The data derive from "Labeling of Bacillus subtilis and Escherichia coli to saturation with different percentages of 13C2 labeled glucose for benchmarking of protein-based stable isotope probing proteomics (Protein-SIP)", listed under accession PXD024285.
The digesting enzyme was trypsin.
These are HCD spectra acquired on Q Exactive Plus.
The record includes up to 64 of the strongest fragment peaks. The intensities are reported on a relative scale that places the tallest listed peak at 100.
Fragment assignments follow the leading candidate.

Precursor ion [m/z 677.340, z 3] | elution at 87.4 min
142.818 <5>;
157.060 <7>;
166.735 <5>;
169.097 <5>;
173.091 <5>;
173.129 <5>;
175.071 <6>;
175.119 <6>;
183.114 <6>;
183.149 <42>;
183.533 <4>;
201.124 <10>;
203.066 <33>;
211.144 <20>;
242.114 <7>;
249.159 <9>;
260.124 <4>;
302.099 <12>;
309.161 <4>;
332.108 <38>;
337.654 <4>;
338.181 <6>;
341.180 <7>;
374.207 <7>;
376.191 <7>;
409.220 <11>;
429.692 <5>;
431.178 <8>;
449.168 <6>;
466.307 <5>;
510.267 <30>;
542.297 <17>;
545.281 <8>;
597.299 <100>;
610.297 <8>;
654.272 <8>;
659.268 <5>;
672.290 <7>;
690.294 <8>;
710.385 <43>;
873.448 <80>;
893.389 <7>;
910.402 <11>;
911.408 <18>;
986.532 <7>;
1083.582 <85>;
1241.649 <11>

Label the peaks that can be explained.
175.119: y1 +R; 338.181: y2 +Y; 409.220: y3 +A; 510.267: y4 +T; 597.299: y5 +S; 710.385: y6 +L; 873.448: y7 +Y; 986.532: y8 +I; 1083.582: y9 +P; 542.297: y9^2+; 1241.649: y11 +SA; 203.066: b2 +SD; 332.108: b3 +E; 431.178: b4 +V; 690.294: b7 +TGT; 672.290: b7-H2O; 175.071: a2; 169.097: internal-AP; 173.091: internal-TA; 173.129: internal-VT-CO; 183.114: internal-VT-H2O; 183.149: internal-PI-CO; 201.124: internal-VT; 211.144: internal-PI; 242.114: internal-TGT-H2O; 260.124: internal-TGT; 374.207: internal-PIY

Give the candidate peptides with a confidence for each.
SDEVTGTVSAPIYLSTAYR
Conf.: 99%

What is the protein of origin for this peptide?
Cystathionine gamma-synthase/O-acetylhomoserine (thiol)-lyase (metI, O31631, Bacillus subtilis), residues 16 to 34.

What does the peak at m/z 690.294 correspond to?
The annotation at m/z 690.294 is b7, which stands for the first 7 residues (SDEVTGT), charge 1+.